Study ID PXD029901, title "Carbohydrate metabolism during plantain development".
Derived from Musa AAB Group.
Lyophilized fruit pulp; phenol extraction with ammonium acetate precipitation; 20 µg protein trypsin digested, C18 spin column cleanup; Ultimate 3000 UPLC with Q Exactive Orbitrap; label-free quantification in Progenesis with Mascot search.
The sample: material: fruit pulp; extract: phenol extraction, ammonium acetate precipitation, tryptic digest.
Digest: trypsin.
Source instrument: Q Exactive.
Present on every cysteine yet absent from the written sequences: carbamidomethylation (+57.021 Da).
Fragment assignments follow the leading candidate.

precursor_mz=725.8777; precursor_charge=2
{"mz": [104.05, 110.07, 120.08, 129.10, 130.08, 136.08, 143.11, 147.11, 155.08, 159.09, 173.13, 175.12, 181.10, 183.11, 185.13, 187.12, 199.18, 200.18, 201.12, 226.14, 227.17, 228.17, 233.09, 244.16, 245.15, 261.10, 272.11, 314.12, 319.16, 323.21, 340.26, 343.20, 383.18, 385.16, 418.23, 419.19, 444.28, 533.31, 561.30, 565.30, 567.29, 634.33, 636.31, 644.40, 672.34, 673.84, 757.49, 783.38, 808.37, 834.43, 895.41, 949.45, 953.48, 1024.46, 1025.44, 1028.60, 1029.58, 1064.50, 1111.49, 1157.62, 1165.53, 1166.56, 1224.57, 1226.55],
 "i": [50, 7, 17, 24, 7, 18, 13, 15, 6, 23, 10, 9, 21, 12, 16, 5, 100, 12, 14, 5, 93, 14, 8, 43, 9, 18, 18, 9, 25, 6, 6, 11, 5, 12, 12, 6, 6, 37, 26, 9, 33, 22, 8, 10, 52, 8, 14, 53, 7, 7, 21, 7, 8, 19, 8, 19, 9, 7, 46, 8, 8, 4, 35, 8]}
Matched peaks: 147.11 y1; 319.16 y3; 418.23 y4; 565.30 y5; 808.37 y7; 895.41 y8; 1024.46 y9; 1111.49 y10; 1224.57 y11; 227.17 b2; 340.26 b3; 129.10 y1-H2O; 199.18 a2; 419.19 internal-FVGD; 120.08 imm(F)
Top hit: LLLSESNEFVGDK, probability 0.99
Modifications: none; Chemical formula: C64H103N15O23; Precursor error: +3.9 ppm; Explained intensity: 37%; Backbone bonds with an ion: 9 of 12; Source protein: Triosephosphate isomerase, cytosolic (GSMUA_02450.1, A0A804LAV6); Protein positions: 101-113; Residues whose order the peaks leave open: N7-E8, G11-D12